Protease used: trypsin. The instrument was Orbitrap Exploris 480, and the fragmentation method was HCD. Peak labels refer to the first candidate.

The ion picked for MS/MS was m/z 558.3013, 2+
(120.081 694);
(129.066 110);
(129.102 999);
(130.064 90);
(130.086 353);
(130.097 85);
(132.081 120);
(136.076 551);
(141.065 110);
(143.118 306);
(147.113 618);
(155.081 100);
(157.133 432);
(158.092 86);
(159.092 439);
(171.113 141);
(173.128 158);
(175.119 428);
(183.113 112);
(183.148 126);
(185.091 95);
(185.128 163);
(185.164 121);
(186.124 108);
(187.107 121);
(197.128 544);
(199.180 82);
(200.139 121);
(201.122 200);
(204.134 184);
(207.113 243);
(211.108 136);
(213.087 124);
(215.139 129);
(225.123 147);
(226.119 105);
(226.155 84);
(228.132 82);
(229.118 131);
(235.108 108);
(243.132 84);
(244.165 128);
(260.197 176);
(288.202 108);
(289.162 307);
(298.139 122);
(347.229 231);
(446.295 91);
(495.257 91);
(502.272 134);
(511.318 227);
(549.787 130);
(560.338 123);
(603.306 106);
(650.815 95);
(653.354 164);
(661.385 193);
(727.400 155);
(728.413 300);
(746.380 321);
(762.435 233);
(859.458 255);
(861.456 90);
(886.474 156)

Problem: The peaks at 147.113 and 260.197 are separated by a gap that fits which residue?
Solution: Observed 113.084, residue mass 113.084, matched to leucine or isoleucine (L/I).

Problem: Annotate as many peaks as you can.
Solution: y(1)-H2O (129.10), y(1)-NH3 (130.09), y(1) (147.11), a(2) (197.13), b(2)-H2O (207.11), b(2) (225.12), y(2) (260.20), y(3) (347.23), y(4) (446.30), precursor-NH3^2 (549.79), y(5) (560.34), y(6) (661.39), y(7) (762.44)

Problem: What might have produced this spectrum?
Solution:
- [-17.0265]-QLETTNVSLK (prob. 99%)

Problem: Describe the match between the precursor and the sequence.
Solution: Using the theoretical m/z of 558.3008, one obtains an error of +0.9 ppm.